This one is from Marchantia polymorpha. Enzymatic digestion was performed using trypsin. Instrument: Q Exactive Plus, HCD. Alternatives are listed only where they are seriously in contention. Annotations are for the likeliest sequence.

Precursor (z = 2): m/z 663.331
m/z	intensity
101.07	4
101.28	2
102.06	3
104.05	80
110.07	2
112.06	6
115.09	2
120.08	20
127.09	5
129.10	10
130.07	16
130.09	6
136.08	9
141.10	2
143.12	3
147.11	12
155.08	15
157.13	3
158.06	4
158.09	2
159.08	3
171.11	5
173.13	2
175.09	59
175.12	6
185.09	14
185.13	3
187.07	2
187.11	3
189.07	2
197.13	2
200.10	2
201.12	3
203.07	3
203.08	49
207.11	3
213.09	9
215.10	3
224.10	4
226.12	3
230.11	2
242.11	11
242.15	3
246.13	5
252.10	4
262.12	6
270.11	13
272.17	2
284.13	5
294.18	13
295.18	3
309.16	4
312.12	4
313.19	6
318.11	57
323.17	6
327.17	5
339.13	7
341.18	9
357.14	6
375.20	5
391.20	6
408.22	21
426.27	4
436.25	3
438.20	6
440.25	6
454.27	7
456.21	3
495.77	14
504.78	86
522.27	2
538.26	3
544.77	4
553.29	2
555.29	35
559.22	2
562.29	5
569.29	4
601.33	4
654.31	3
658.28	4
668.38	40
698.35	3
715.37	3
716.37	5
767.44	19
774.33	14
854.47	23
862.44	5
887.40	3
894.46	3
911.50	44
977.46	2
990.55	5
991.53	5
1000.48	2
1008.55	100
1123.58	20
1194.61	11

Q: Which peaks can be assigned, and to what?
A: y1 +K 147.11 | y2 +F 294.18 | y3 +N 408.22 | y4 +F 555.29 | y5 +L 668.38 | y6 +V 767.44 | y7 +S 854.47 | y8 +G 911.50 | y9 +P 1008.55 | y9++ 504.78 | y10 +D 1123.58 | y10++ 562.29 | y11 +A 1194.61 | b2 +MA 203.08 | b3 +D 318.11 | b6 +PGS 559.22 | b7 +V 658.28 | y1-H2O 129.10 | y1-NH3 130.09 | y3-NH3 391.20 | y4-NH3 538.26 | y9-NH3 991.53 | y9-H2O++ 495.77 | y10-H2O++ 553.29 | a2 175.09 | internal PG-CO 127.09 | internal PG 155.08 | internal AD-CO 159.08 | internal DP-CO 185.09 | internal AD 187.07 | internal SV 187.11 | internal DP 213.09 | internal PGS-H2O 224.10 | internal PGS 242.11 | internal FN 262.12 | internal DPG 270.11 | internal ADP 284.13 | internal PGSV 341.18 | internal DPGS 357.14 | internal LFN 375.20 | internal PGSVL 454.27 | internal LFNF 522.27 | internal PGSVLF 601.33 | Imm-M 104.05 | Imm-F 120.08

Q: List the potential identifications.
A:
* MADPGSVLFNFK (confident, 99%)

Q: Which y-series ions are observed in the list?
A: y1, y2, y3, y4, y5, y6, y7, y8, y9, y10 and y11.